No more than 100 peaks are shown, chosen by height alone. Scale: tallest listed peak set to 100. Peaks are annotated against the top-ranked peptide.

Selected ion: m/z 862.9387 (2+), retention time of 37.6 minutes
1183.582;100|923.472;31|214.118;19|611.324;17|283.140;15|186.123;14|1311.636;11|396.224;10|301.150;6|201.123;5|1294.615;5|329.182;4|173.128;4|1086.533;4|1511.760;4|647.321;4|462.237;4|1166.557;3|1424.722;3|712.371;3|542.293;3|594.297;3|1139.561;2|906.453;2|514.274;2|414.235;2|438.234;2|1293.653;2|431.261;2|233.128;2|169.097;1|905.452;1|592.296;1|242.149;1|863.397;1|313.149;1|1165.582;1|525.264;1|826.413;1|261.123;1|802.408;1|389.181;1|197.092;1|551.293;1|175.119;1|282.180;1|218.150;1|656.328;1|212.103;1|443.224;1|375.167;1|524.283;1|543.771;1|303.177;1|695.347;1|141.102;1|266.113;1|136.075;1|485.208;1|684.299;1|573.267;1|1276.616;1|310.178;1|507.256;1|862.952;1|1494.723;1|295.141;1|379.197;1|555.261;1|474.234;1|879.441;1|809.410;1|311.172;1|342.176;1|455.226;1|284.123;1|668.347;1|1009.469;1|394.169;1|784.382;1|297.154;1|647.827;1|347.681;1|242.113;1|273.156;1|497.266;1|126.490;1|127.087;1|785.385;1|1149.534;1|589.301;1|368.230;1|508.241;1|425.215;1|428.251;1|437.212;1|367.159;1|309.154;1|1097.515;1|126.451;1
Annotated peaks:
y1	175.119
y2	303.177
y4	514.274
y5	611.324
y6	712.371
y7	826.413
y8	923.472
y8++	462.237
y9	1086.533
y9++	543.771
y10	1183.582
y10++	592.296
y11	1311.636
y11++	656.328
y12	1424.722
y13	1511.760
b2	214.118
b3	301.150
b4	414.235
b5	542.293
b7	802.408
y5-NH3	594.297
y6-NH3	695.347
y8-H2O	905.452
y10-H2O	1165.582
y10-NH3	1166.557
y11-NH3	1294.615
y11-H2O++	647.321
y13-NH3	1494.723
b2-NH3	197.092
b3-H2O	283.140
b3-NH3	284.123
b4-H2O	396.224
b5-H2O	524.283
b5-NH3	525.264
b10-NH3	1097.515
a2	186.123
a3	273.156
int. SL-CO	173.128
int. SL	201.123
int. PN	212.103
int. PY-CO	233.128
int. LQ	242.149
int. PY	261.123
int. PNT-H2O	295.141
int. PPN	309.154
int. SLQ-H2O	311.172
int. PNT	313.149
int. SLQ	329.182
int. YPN	375.167
int. QPY	389.181
int. VSLQ	428.251
int. PPNQ	437.212
int. PNTPP	507.256
int. PYPNT	573.267
imm(Y)	136.075
y11-H2O++ M+1	647.827
Interpretation: NVSLQPYPNTPPNQR, probability 99%
Mods: none
Formula: C75H117N23O24
Matched intensity: 91%
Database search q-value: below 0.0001
Protein: RanGTP-binding protein (SMACR_03425, A0A8S8ZGP6)
Taxon: Sordaria macrospora
Neutral mass: 1723.863 Da

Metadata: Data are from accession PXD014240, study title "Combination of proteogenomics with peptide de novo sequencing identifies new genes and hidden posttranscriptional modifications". The sample is from Sordaria macrospora. The digestion used trypsin.